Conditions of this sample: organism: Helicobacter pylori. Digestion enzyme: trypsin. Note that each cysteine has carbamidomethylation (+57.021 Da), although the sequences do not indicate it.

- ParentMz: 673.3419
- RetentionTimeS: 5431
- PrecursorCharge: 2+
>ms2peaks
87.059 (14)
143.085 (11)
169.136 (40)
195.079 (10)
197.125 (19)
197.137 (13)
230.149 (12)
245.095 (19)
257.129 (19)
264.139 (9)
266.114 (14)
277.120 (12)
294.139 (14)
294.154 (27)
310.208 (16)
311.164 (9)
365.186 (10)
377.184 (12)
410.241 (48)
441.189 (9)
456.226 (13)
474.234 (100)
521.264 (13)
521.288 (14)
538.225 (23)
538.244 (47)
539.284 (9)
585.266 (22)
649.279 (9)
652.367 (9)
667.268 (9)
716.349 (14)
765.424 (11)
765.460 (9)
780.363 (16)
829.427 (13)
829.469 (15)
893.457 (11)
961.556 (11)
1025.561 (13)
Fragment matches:
143.085,b2
257.129,b3
277.120,y2-NH3
294.154,y2
441.189,y3
538.244,y4
649.279,y5-H2O
667.268,y5
780.363,y6
893.457,y7
Shortlist:
- AANPVLLEPM(ox)M(ox)K, 0.99
Elemental formula: C58H100N14O18S2 | Monoisotopic mass: 1344.6781 Da | Mass error: -6.6 ppm | Share of listed intensity explained: 24% | Cleavages seen: 8 of 11 | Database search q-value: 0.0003 | Precursor neutral mass: 1344.669 Da | Stretches of unproven order: P4-V5, M11-K12